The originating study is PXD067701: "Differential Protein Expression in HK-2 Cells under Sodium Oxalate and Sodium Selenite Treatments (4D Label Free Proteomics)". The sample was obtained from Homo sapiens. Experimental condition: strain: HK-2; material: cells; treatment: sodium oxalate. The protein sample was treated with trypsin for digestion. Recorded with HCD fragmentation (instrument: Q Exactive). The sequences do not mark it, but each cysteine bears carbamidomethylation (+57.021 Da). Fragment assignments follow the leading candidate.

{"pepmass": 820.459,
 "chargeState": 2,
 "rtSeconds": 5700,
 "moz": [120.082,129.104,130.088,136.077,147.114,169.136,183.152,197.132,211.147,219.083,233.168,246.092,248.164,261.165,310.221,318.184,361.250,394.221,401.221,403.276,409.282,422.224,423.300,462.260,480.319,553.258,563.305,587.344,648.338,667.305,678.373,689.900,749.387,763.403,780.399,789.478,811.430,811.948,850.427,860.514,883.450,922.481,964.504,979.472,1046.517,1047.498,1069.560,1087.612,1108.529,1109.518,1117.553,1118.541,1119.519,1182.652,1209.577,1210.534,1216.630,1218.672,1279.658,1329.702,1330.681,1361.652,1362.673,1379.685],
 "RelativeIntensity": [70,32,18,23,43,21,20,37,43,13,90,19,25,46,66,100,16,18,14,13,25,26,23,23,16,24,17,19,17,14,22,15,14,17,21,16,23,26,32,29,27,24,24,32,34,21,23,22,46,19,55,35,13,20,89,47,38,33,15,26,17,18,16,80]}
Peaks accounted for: 129.10 = y(1)-H2O, 130.09 = y(1)-NH3, 147.11 = y(1), 248.16 = y(2), 361.25 = y(3), 394.22 = a(5), 422.22 = b(5), 553.26 = b(6), 563.31 = y(5), 667.31 = b(7), 678.37 = y(12) 2+, 780.40 = b(8), 789.48 = y(7), 811.43 = parent-H2O 2+, 811.95 = parent-NH3 2+, 860.51 = y(8), 964.50 = b(10), 1218.67 = y(11), 1279.66 = b(13)
Assignment: GGLGHMNIALLSDLTK (99%)
Backbone bonds with an ion: 11 of 15
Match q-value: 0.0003
Source protein: Thioredoxin-dependent peroxide reductase, mitochondrial (PRDX3, P30048)
Position in protein: 151-166
Measured neutral mass: 1638.903 Da
Peptide ends: one end was not made by the enzyme
Residues the ladder does not order: G1-G4, S12-D13